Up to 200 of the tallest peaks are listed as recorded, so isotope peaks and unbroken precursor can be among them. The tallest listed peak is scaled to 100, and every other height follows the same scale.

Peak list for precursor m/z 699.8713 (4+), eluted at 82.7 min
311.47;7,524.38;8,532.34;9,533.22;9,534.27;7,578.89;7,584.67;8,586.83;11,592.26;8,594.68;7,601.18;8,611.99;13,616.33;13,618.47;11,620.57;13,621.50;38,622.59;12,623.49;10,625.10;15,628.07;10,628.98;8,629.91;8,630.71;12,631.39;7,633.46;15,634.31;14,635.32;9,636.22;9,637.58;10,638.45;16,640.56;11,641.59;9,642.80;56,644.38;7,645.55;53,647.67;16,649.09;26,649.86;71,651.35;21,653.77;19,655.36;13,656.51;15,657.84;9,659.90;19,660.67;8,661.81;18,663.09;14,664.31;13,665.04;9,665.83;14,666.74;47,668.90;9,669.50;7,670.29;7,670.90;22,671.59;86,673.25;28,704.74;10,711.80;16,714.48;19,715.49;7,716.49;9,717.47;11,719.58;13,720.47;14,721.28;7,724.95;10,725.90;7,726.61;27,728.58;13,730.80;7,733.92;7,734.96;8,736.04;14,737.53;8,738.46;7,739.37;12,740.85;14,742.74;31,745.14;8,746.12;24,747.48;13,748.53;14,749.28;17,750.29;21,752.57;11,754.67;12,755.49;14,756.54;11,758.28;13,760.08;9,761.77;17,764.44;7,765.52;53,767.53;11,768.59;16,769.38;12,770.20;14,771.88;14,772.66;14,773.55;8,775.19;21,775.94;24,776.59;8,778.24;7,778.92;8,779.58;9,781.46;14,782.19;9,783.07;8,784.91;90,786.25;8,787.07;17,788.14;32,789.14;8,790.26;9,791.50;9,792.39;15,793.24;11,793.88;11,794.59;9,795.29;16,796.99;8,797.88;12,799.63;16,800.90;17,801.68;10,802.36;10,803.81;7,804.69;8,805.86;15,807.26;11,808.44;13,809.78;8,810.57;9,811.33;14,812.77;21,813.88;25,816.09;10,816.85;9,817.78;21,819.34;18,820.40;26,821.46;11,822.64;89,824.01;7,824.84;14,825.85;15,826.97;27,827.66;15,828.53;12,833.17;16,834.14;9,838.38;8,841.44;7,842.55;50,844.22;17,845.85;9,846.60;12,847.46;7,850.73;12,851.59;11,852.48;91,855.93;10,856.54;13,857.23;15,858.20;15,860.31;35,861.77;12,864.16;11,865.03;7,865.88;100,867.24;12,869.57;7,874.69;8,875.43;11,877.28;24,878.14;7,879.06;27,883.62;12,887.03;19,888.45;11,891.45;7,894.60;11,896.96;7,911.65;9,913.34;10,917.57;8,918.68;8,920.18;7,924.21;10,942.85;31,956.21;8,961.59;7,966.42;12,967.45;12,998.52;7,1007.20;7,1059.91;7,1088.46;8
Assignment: DKSYRYFNNINRLAKEYPLAHLA
Estimated probability: 0.98
Next best: none close
Modifications: none; Theoretical neutral mass: 2795.4507 Da; Precursor mass error: +1.9 ppm; Share of listed intensity explained: 9%; Bonds covered: 4 of 22; Protein match: 5-aminolevulinate synthase, mitochondrial (hem1, O14092); Position in protein: 148-170; Protein's organism: Schizosaccharomyces pombe; Neutral mass: 2795.456 Da
What each peak is: 621.50: y6 | 784.91: y7 | 942.85: b15++ | 865.88: b21+++ | 622.59: y6 isotope

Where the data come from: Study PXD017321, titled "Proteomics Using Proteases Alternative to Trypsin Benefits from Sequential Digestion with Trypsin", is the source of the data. Sample from Schizosaccharomyces pombe OY26. Recorded for this sample: strain: oy26; material: whole cell lysate; extract: in-gel digest with AspN. The digestion used Asp-N. The spectra come from LTQ Orbitrap Elite, and fragmentation was by CID. Fragment m/z values are accurate only to about 0.5.